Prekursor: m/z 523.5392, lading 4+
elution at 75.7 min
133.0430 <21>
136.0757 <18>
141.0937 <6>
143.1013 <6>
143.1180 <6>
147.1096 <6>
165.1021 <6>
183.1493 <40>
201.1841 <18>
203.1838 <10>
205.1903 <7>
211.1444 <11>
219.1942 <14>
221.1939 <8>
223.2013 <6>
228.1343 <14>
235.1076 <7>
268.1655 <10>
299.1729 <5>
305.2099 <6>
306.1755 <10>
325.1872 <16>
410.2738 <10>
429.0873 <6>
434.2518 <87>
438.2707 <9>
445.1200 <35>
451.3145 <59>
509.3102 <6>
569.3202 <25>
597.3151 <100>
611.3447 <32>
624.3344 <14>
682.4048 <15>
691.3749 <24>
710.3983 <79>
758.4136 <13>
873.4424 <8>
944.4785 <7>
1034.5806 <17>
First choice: [iTRAQ8plex]-EYLPIGGLADFC[Carbamidomethyl]K[iTRAQ8plex] (confident, 99%)
Modified residues: an iTRAQ 8-plex tag on the N-terminus, carbamidomethylation on C12 and an iTRAQ 8-plex tag on K13
Elemental formula: C82[13C]14H151N21[15N]2O26S
Precursor error: -2.6 ppm
Order not fixed by the main ion series: P4-G7
Matched peaks:
ion	m/z
y1 +K[iTRAQ8plex]	451.3145
y2 +C[Carbamidomethyl]	611.3447
y2++	306.1755
y3 +F	758.4136
y4 +D	873.4424
y5 +A	944.4785
y10++	691.3749
b1 +[iTRAQ8plex]-E	434.2518
b2 +Y	597.3151
b3 +L	710.3983
b7	1034.5806
a2	569.3202
a3	682.4048
internal-LP-CO	183.1493
internal-LP	211.1444
internal-IGG	228.1343
internal-PIG	268.1655
internal-GGLA	299.1729
internal-PIGG	325.1872
internal-PIGGL	438.2707
internal-PIGGLA	509.3102
immonium C(cam)	133.0430
immonium Y	136.0757
intact tag	305.2099

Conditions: The sample derives from Rattus rattus. Conditions of this sample: material: INS-1E insulinoma cells; strain: INS-1E. Enzymatic digestion was performed using trypsin. The fragmentation method was HCD, and the measurements were made on LTQ Orbitrap Velos.